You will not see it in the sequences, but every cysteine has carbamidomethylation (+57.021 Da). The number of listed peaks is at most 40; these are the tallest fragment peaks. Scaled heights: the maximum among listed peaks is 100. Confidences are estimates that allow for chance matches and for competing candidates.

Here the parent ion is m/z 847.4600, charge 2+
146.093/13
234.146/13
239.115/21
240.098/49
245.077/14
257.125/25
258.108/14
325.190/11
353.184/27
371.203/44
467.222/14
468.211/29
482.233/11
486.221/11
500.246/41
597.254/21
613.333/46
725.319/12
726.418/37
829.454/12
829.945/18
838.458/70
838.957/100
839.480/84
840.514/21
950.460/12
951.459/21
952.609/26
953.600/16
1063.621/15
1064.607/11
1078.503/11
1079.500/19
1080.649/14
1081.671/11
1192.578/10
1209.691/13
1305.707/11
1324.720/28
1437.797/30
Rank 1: QQLDEQILLLQ[Deamidated]HSK, 99%
Chemical formula: C74H124N20O25
Theoretical neutral mass: 1692.9046 Da
Precursor mass error: +0.5 ppm
Intensity explained: 70%
Bond coverage: 9 of 13
Protein: PALM2-AKAP2 fusion protein (PALM2AKAP2, Q9Y2D5)
Taxon: Homo sapiens
Observed mass: 1692.905 Da
Peak assignments: 234.146 [y2]; 239.115 [b2-18]; 240.098 [b2-17]; 245.077 [int(DE)]; 257.125 [b2]; 258.108 [int(EQ)]; 353.184 [b3-17]; 371.203 [y3]; 467.222 [b4-18]; 468.211 [b4-17]; 482.233 [y4-18]; 486.221 [int(QLDE)]; 500.246 [y4]; 597.254 [b5-17]; 613.333 [y5]; 725.319 [b6-17]; 726.418 [y6]; 838.458 [precursor-18(2+)]; 838.957 [precursor-17(2+)]; 1063.621 [y9-17]; 1080.649 [y9]; 1209.691 [y10]; 1305.707 [b11-18]; 1324.720 [y11]; 1437.797 [y12]

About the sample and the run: The sample under study is from Homo sapiens. Protease used: trypsin. Fragmented by HCD.